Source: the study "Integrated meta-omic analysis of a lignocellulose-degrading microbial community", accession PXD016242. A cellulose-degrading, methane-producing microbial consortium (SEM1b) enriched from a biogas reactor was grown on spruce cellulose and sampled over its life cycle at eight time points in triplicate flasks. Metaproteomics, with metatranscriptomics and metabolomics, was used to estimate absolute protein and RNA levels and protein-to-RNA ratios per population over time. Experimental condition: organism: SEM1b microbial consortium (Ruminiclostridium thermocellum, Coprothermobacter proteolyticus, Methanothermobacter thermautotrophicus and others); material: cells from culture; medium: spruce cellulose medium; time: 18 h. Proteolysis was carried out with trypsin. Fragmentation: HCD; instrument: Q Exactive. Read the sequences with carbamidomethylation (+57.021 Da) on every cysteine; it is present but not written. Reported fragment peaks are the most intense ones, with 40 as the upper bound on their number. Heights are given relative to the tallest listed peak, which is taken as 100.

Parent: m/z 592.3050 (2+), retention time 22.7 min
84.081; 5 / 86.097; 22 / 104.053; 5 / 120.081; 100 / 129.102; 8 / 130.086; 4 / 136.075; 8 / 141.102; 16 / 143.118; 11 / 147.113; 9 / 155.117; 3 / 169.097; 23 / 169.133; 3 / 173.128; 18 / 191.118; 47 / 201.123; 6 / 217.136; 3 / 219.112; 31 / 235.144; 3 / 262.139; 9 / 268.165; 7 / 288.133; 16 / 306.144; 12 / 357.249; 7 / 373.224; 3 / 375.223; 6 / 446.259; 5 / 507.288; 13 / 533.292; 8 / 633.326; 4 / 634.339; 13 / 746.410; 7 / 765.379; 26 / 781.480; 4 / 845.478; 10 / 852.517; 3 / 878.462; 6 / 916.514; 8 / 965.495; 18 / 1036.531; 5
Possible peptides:
1) FASIMTSALDK	very high, 99%
Chemical formula: C52H86N12O17S; Monoisotopic mass: 1182.5955 Da; Error: -0.0 ppm; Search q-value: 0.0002; Precursor neutral mass: 1182.595 Da; Order taken from the database: none
Annotated peaks: 147.113 y1, 262.139 y2, 375.223 y3, 446.259 y4, 533.292 y5, 634.339 y6, 765.379 y7, 878.462 y8, 965.495 y9, 1036.531 y10, 219.112 b2, 306.144 b3, 129.102 y1-H2O, 130.086 y1-NH3, 288.133 b3-H2O, 191.118 a2, 173.128 SI-CO internal, 201.123 SI internal, 84.081 imm(K-NH3), 86.097 imm(L/I), 104.053 imm(M), 120.081 imm(F)